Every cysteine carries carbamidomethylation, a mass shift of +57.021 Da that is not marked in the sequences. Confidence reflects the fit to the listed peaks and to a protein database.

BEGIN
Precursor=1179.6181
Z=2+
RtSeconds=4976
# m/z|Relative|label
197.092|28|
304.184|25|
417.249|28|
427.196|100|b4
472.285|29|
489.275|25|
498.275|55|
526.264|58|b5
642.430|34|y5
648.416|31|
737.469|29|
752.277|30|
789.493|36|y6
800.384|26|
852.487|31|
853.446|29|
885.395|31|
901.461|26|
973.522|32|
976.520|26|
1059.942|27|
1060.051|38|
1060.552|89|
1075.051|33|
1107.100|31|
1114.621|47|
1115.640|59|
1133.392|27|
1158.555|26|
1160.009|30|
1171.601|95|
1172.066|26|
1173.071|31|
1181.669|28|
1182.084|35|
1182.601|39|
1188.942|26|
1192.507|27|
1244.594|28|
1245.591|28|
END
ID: [Gln->pyro-Glu]-QAPFVKPNNYDPNTFIILQR
Conf.: low

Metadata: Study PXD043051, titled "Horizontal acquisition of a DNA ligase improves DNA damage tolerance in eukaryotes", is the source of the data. Source organism: Adineta vaga. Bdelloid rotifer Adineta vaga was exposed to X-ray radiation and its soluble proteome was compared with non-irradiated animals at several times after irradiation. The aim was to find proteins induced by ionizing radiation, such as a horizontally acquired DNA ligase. Experimental condition: material: whole animal soluble protein extract. Protease for the digest: trypsin. Acquisition instrument: timsTOF Pro.